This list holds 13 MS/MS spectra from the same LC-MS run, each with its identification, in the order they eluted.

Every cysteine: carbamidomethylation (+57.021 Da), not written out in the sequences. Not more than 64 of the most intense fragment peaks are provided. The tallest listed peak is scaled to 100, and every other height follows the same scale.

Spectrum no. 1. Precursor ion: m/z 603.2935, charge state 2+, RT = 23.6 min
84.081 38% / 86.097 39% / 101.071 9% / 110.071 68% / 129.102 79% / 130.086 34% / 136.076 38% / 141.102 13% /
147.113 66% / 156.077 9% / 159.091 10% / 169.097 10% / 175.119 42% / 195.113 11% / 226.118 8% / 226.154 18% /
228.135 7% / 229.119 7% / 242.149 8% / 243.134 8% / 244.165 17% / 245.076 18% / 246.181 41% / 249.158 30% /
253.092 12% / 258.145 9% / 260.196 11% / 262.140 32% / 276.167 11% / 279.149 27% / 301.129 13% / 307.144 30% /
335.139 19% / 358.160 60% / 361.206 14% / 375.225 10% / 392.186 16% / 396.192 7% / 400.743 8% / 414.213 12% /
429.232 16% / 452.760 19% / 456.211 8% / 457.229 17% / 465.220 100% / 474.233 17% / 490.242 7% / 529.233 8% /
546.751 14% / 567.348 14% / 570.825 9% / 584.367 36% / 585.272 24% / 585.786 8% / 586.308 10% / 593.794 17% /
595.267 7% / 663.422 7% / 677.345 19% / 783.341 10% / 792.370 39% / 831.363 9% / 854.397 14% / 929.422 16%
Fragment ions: 147.113 y1; 262.140 y2; 375.225 y3; 677.345 y6; 792.370 y7; 465.220 y8(2+); 546.751 y9(2+); 414.213 b3; 831.363 b7; 129.102 y1-H2O; 130.086 y1-NH3; 456.211 y8-H2O(2+); 249.158 a2; 84.081 imm. K-NH3; 86.097 imm. L/I; 110.071 imm. H; 136.076 imm. Y
Match: LYHDSTNIDK
Assignment confidence: high, 99%
Matched intensity: 46%; From protein: Rho GTPase-activating protein 5 (Arhgap5, P97393); Residues whose order the peaks leave open: S5-N7

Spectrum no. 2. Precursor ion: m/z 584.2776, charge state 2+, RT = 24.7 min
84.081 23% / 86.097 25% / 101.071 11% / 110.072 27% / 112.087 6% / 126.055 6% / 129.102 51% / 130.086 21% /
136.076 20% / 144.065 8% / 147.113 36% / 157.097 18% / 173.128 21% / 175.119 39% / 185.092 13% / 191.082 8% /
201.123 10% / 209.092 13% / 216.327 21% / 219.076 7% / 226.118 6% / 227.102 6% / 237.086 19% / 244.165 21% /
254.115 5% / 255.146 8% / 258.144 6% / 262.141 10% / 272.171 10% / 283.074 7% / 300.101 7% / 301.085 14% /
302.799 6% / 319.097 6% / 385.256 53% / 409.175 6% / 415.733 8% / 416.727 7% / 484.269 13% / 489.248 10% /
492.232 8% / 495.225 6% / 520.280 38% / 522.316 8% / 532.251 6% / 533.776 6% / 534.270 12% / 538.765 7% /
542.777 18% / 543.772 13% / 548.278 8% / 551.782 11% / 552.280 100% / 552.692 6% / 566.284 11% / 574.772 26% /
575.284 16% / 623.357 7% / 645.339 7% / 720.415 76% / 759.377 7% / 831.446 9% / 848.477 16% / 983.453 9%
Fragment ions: 147.113 y1; 262.141 y2; 409.175 y3; 532.251 b4; 645.339 b5; 759.377 b6; 129.102 y1-H2O; 130.086 y1-NH3; 552.280 parent-CH4SO(2+); 575.284 parent-H2O(2+); 84.081 imm. K-NH3; 86.097 imm. L/I; 112.087 imm. R-NH3
Match: M[+15.9949]RDILNM[+15.9949]DK
Assignment confidence: fairly high, 90%
Matched intensity: 30%; From protein: Carbamoyl-phosphate synthase [ammonia], mitochondrial (Cps1, Q8C196); Residues whose order the peaks leave open: M1-I4

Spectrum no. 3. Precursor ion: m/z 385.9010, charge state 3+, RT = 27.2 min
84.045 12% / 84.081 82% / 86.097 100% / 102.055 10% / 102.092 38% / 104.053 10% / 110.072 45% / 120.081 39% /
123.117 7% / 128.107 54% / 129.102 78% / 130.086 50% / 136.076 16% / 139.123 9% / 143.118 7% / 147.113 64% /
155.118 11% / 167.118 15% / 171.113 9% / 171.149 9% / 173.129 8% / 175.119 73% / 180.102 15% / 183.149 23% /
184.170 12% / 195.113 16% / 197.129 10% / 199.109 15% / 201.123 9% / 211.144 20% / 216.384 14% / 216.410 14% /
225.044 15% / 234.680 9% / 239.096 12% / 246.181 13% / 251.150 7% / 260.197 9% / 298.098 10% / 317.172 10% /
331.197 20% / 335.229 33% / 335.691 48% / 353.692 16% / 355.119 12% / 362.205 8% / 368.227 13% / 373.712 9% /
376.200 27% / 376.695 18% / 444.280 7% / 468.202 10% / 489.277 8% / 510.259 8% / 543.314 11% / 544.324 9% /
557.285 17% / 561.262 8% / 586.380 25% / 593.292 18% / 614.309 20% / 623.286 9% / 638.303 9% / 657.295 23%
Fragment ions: 147.113 y1; 246.181 y2; 197.129 y3(2+); 129.102 y1-H2O; 130.086 y1-NH3; 211.144 b2-NH3; 155.118 b3-H2O(2+); 317.172 b6-NH3(2+); 373.712 b7-NH3(2+); 84.045 imm. E-H2O; 84.081 imm. K-NH3; 86.097 imm. L/I; 102.055 imm. E; 110.072 imm. H; 120.081 imm. F
Match: KVVEHGLFVK
Assignment confidence: fairly high, 90%
Matched intensity: 41%; From protein: Ubiquitin carboxyl-terminal hydrolase 4 (Usp4, P35123); Residues whose order the peaks leave open: K1-L7

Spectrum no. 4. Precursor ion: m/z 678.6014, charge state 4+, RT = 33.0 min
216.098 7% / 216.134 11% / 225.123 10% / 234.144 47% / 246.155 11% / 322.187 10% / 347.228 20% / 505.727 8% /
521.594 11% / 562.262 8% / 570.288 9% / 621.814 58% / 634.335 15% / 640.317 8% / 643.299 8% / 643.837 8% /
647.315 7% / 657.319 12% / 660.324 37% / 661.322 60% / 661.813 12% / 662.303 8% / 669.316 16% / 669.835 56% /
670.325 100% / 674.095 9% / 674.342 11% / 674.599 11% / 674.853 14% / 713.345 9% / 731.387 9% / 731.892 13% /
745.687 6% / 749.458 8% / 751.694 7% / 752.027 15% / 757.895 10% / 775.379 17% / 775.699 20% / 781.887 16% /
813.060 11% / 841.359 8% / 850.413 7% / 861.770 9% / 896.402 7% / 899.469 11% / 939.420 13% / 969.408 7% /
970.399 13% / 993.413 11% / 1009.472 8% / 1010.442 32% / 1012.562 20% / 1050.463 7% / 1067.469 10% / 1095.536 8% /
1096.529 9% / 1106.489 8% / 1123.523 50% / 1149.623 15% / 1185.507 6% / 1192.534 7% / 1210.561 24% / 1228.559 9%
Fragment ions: 781.887 y13(2+); 521.594 y13(3+); 850.413 y14(2+); 899.469 b8; 1012.562 b9; 1149.623 b10; 643.837 b11(2+); 757.895 b13(2+); 751.694 b19(3+); 775.379 b20(3+); 813.060 b21(3+); 1210.561 b21-NH3(2+); 674.095 parent-H2O(4+); 674.342 parent-NH3(4+); 674.599 parent-NH3(4+) M+1; 674.853 parent-NH3(4+) M+2; 752.027 b19(3+) M+1
Match: TSNRPLMVIHHLDECPHSQALKK
Assignment confidence: fairly high, 90%
Matched intensity: 21%; From protein: Anterior gradient protein 2 homolog (Agr2, O88312); Residues whose order the peaks leave open: T1-V8, L12-D13, E14-Q19

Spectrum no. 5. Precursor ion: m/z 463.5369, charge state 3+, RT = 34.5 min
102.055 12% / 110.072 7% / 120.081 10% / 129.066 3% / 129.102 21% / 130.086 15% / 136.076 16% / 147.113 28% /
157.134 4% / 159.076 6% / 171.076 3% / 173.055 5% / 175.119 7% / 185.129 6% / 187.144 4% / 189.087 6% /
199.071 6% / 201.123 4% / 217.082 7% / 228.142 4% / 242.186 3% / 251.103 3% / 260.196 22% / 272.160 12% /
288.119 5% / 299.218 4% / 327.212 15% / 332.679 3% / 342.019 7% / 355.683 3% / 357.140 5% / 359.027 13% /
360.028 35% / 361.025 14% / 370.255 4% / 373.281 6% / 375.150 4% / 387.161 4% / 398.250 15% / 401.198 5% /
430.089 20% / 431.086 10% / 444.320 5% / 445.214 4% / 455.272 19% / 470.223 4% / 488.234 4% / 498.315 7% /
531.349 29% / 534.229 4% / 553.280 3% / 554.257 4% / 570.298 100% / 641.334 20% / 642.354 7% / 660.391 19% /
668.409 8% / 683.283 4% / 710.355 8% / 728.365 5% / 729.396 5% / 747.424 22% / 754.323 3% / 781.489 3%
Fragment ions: 147.113 y1; 683.283 y5; 754.323 y6; 387.161 b3; 534.229 b4; 129.102 y1-H2O; 130.086 y1-NH3; 102.055 imm. E; 120.081 imm. F; 136.076 imm. Y
Match: DRDFTAEDYEK
Assignment confidence: fairly high, 90%
Matched intensity: 17%; From protein: Inositol hexakisphosphate and diphosphoinositol-pentakisphosphate kinase 2 (Ppip5k2, Q6ZQB6); Residues whose order the peaks leave open: D1-D3, E7-E10

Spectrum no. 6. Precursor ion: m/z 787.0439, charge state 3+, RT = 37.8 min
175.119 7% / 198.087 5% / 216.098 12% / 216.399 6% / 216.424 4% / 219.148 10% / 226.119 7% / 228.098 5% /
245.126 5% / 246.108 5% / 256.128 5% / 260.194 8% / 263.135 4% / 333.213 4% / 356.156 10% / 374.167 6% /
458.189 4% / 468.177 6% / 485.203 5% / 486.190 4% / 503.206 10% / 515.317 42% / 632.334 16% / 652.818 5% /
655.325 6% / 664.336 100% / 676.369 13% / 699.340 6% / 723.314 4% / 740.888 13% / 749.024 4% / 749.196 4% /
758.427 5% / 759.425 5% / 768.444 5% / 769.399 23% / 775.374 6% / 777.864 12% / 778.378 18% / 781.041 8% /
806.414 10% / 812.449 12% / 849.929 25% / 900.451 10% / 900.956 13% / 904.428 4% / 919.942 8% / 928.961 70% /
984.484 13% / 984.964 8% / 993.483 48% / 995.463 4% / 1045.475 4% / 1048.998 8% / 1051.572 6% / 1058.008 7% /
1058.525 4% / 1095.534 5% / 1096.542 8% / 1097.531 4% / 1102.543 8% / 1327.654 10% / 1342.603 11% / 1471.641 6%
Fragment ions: 260.194 y2; 515.317 y5; 812.449 y8; 1051.572 y11; 676.369 y14(2+); 740.888 y15(2+); 806.414 y16(2+); 849.929 y17(2+); 900.451 y18(2+); 928.961 y19(2+); 993.483 y20(2+); 246.108 b3; 374.167 b4; 503.206 b5; 919.942 y19-H2O(2+); 984.484 y20-H2O(2+); 984.964 y20-NH3(2+); 1048.998 y21-NH3(2+); 228.098 b3-H2O; 356.156 b4-H2O; 485.203 b5-H2O; 781.041 parent-H2O(3+); 198.087 int(SQ-H2O); 216.098 int(SQ); 256.128 int(PGT); 900.956 y18(2+) M+1
Match: TGSQEGTSMEGSRPAAPAEPGTLK
Assignment confidence: high, 99%
Matched intensity: 52%; From protein: Protein HID1 (Hid1, Q8R1F6); Residues whose order the peaks leave open: T1-S3, G11-R13, P14-A16, P17-E19, P20-T22, L23-K24

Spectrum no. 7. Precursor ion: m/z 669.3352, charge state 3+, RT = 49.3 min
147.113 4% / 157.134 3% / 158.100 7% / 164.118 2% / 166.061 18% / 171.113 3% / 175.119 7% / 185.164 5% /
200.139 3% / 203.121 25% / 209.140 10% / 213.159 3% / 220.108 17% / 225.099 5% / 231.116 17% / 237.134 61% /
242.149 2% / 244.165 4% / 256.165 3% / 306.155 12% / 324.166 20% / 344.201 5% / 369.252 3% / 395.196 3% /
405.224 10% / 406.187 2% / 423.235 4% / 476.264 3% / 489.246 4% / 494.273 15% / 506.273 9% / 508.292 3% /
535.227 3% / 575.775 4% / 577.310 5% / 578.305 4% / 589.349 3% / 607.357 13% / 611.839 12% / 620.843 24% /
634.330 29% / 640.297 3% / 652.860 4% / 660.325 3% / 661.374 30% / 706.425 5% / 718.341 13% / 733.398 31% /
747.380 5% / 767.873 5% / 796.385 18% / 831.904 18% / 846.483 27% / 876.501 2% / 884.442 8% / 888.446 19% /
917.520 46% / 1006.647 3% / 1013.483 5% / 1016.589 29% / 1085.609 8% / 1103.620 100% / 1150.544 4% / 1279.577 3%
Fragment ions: 175.119 y1; 406.187 y3; 535.227 y4; 747.380 y6; 884.442 y7; 1013.483 y8; 1150.544 y9; 575.775 y9(2+); 1279.577 y10; 640.297 y10(2+); 718.341 y12(2+); 767.873 y13(2+); 796.385 y14(2+); 831.904 y15(2+); 888.446 y16(2+); 231.116 b2; 344.201 b3; 203.121 a2; 242.149 int(LAG); 256.165 int(VGV)
Match: MVLAGVGVEHEHLVECAR
Assignment confidence: high, 99%
Matched intensity: 22%; From protein: Mitochondrial-processing peptidase subunit alpha (Pmpca, Q9DC61); Residues whose order the peaks leave open: M1-V2, G7-V8, L13-V14, C16-A17

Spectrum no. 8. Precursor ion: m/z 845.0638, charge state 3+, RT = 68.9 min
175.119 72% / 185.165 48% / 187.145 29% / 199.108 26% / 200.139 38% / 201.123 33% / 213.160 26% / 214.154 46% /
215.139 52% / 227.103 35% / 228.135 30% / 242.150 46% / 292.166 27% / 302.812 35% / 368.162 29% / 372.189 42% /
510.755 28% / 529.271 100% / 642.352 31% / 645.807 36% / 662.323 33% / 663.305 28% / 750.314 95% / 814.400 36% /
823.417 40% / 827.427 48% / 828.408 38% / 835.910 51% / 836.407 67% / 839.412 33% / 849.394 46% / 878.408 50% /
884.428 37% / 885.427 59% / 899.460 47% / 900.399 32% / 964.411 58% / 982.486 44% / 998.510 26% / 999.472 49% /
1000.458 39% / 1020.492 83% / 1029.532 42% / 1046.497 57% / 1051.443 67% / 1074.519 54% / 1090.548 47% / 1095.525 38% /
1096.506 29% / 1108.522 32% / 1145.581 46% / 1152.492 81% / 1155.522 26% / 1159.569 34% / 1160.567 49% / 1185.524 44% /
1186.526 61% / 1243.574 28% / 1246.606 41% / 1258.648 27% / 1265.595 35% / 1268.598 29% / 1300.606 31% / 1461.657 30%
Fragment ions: 175.119 y1; 750.314 y6; 849.394 y7; 964.411 y8; 1051.443 y9; 1152.492 y10; 1265.595 y11; 292.166 b2; 1155.522 b9; 1268.598 b10
Match: YKYPNISCELLTSDVSQMNDR
Assignment confidence: fairly high, 90%
Matched intensity: 19%; From protein: Serine/threonine-protein phosphatase 6 regulatory subunit 3 (Ppp6r3, Q922D4); Residues whose order the peaks leave open: Y1-K2, Y3-E9, S16-D20

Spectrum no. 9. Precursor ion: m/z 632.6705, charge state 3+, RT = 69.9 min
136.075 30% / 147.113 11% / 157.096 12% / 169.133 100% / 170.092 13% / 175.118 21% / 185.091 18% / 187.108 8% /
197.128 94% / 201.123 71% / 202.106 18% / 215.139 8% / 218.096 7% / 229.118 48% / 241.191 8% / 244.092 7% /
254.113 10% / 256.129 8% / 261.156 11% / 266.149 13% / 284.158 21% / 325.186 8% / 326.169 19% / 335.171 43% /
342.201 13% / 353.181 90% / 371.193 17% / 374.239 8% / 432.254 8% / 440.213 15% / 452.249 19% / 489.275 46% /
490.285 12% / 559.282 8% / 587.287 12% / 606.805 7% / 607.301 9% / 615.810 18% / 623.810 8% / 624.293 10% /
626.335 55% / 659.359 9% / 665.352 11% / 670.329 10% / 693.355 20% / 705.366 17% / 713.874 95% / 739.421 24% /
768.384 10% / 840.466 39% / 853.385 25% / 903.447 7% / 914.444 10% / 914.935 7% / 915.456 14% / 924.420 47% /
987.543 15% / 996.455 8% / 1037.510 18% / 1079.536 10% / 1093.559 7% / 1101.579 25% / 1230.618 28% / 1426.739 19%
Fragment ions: 175.118 y1; 284.158 y5(2+); 201.123 b2; 665.352 b12(2+); 1426.739 b13; 713.874 b13(2+); 903.447 y8-NH3; 705.366 b13-NH3(2+)
Match: LSFRARSTGQPQPGTHR
Assignment confidence: fairly high, 85%
Not ruled out: something unlisted - very low, 15%
Matched intensity: 18%; From protein: Uncharacterized protein (Gata5os, Q8CEM4); Residues whose order the peaks leave open: L1-S2, F3-Q12, G14-H16

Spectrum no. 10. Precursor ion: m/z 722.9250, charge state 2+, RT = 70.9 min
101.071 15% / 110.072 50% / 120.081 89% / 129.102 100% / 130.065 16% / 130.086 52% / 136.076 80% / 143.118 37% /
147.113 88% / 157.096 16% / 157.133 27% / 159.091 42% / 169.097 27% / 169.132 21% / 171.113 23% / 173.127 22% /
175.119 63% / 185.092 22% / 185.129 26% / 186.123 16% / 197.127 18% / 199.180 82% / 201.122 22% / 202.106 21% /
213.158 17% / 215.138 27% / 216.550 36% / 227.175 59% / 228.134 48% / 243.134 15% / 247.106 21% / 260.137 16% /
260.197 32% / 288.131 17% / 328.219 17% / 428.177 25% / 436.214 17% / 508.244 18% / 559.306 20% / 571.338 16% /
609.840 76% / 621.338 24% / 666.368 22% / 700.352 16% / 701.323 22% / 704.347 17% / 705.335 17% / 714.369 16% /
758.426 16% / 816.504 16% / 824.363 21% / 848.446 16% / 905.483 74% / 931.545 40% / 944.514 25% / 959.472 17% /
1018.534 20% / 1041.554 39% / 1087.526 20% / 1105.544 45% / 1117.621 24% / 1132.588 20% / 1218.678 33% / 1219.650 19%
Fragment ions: 147.113 y1; 260.197 y2; 931.545 y8; 1117.621 y9; 1218.678 y10; 609.840 y10(2+); 227.175 b2; 328.219 b3; 129.102 y1-H2O; 130.086 y1-NH3; 571.338 y5-H2O; 199.180 a2; 159.091 imm. W
Match: LLTWDVKDTLIK
Assignment confidence: high, 99%
Matched intensity: 33%; From protein: Haloacid dehalogenase-like hydrolase domain-containing protein 3 (Hdhd3, Q9CYW4); Residues whose order the peaks leave open: D5-L10

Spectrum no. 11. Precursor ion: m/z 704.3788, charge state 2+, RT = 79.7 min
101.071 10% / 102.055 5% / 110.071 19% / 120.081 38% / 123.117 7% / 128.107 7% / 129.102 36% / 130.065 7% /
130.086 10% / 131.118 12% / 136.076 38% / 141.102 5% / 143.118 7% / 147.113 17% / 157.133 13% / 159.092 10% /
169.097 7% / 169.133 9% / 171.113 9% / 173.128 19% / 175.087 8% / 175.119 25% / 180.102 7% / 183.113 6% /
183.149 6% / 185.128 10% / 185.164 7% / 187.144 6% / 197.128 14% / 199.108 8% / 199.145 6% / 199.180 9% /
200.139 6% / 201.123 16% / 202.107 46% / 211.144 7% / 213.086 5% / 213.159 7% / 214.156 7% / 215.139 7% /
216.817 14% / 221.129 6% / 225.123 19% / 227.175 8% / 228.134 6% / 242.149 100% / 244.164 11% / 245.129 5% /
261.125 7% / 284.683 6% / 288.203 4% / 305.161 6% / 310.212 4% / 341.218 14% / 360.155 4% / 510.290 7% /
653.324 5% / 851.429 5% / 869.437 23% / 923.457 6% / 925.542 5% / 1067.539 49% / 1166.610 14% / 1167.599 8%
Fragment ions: 147.113 y1; 510.290 y4; 869.437 y7; 1067.539 y9; 1166.610 y10; 242.149 b2; 341.218 b3; 129.102 y1-H2O; 130.086 y1-NH3; 851.429 y7-H2O; 225.123 b2-NH3; 214.156 a2; 169.133 int(VP-CO); 171.113 int(PT-CO); 173.128 int(LS-CO); 183.113 int(LS-H2O); 197.128 int(VP); 199.108 int(PT); 200.139 int(QV-CO); 201.123 int(LS); 228.134 int(QV); 245.129 int(PF); 360.155 int(PFD); 101.071 imm. Q; 120.081 imm. F; 136.076 imm. Y
Match: IQVPTPFDLSYK
Assignment confidence: fairly high, 90%
Matched intensity: 59%; Residues whose order the peaks leave open: I1-Q2, P4-T5, P6-D8, L9-Y11

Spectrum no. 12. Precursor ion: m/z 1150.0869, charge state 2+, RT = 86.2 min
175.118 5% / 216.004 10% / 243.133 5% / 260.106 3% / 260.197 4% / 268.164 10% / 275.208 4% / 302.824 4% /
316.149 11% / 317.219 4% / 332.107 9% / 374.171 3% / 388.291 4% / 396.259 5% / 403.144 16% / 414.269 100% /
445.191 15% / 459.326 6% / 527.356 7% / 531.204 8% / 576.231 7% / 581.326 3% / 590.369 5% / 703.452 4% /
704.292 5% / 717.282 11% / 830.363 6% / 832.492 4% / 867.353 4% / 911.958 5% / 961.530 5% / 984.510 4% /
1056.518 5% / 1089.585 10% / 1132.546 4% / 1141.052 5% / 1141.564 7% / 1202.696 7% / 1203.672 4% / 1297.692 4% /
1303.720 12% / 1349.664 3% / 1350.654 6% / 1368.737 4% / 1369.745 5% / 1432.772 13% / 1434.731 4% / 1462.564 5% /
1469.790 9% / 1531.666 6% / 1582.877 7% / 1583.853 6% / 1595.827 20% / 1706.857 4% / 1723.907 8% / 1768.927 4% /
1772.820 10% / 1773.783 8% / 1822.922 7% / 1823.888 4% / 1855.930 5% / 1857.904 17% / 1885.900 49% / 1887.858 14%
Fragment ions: 260.197 y2; 317.219 y3; 414.269 y4; 527.356 y5; 1297.692 y11; 1368.737 y12; 1469.790 y13; 1582.877 y14; 1768.927 y15; 332.107 b3; 403.144 b4; 531.204 b5; 717.282 b6; 830.363 b7; 1531.666 b13; 1772.820 b15; 1885.900 b16; 396.259 y4-H2O; 1857.904 a16; 1141.564 parent-NH3(2+); 268.164 int(IPG); 1369.745 y12 M+1
Match: [+42.0106]-SSDAQWLTAEERDQLIPGLK
Assignment confidence: high, 99%
Matched intensity: 53%; From protein: Pterin-4-alpha-carbinolamine dehydratase 2 (Pcbd2, Q9CZL5); Residues whose order the peaks leave open: S1-D3, E10-D13, Q14-L15, L19-K20

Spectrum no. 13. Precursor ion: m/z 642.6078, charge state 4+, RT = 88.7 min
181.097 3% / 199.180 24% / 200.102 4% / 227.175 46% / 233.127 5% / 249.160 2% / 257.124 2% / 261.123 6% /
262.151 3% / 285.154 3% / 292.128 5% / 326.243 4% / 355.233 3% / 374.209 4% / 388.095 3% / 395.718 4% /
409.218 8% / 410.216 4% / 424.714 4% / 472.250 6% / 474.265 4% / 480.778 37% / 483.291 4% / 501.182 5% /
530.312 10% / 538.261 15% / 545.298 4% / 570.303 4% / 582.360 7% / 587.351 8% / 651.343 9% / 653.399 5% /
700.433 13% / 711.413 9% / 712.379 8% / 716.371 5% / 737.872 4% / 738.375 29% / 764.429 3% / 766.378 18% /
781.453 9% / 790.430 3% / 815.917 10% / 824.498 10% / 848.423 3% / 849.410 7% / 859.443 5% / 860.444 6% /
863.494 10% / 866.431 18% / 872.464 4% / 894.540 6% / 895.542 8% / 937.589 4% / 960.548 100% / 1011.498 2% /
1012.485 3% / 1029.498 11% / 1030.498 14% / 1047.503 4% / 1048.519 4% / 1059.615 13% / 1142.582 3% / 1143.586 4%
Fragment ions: 409.218 y3; 790.430 y7; 395.718 y7(2+); 545.298 y10(2+); 737.872 y14(2+); 766.378 y15(2+); 815.917 y16(2+); 872.464 y17(2+); 711.413 b8; 824.498 b9; 937.589 b10
Match: KGGGNLLAIIVGGAQEALDARPGAYR
Assignment confidence: fairly high, 90%
Matched intensity: 13%; From protein: 2-acylglycerol O-acyltransferase 2 (Mogat2, Q80W94); Residues whose order the peaks leave open: K1-A8, G13-E16, A17-D19, A20-G23, A24-R26
Apparently also in the isolation window: LLQQVAQIYQSIEFSR, 3+, precursor 641.68. Ions: 227.175 b2; 262.151 y2; 355.233 b3; 483.291 b4; 538.261 y4; 582.360 b5; 651.343 y5; 653.399 b6; 738.375 y6; 781.453 b7; 866.431 y7; 894.540 b8; 1029.498 y8; 1142.582 y9

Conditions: The sample was taken from Mus musculus. Recorded for this sample: strain: C57BL/6; material: jejunum enterocytes. The digestion used trypsin. Ion dissociation was performed by HCD.